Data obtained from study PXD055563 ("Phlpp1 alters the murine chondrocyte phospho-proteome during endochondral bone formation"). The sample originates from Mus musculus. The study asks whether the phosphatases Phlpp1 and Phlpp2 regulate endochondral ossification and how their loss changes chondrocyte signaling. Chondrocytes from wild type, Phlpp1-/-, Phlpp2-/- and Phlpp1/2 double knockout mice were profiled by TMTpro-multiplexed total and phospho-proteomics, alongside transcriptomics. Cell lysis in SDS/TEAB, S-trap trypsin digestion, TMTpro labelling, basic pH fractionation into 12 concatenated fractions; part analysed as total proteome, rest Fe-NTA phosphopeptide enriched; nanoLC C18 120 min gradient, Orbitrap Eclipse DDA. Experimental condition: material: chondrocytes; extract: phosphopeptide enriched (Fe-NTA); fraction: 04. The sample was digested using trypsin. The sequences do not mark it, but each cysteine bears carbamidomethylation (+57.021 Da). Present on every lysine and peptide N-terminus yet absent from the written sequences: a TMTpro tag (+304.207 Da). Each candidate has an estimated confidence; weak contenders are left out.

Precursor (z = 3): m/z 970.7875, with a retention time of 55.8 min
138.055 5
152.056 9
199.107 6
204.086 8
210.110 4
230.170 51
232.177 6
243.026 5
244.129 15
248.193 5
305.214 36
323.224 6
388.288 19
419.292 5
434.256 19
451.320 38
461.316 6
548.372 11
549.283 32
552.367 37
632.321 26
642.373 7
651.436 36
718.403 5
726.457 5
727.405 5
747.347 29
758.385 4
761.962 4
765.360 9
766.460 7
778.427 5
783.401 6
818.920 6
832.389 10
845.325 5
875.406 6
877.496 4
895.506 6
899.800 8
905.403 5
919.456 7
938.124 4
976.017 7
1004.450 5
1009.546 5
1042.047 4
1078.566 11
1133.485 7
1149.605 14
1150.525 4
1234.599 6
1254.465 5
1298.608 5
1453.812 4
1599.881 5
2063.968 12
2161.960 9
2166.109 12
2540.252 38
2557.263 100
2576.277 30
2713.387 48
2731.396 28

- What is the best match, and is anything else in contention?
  {"EDT(+79.97)DQEEKAS(+79.97)NEDVTK": "secure, 99%"}

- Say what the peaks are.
  451.320  y1
552.367  y2
651.436  y3
766.460  y4
895.506  y5
1009.546  y6
434.256  b1
549.283  b2
845.325  b4
832.389  b8(2+)
877.496  y5-H2O
1078.566  y7-H3PO4
1149.605  y8-H3PO4
1042.047  y13-H3PO4(2+)
632.321  b3-H3PO4
747.347  b4-H3PO4
875.406  b5-H3PO4
1004.450  b6-H3PO4
1133.485  b7-H3PO4
783.401  b8-H3PO4(2+)
818.920  b9-H3PO4(2+)
938.124  parent-H3PO4(3+)
305.214  tag ion

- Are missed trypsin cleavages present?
  1 (after K8).

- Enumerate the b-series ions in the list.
  b1, b2, b4 and b8.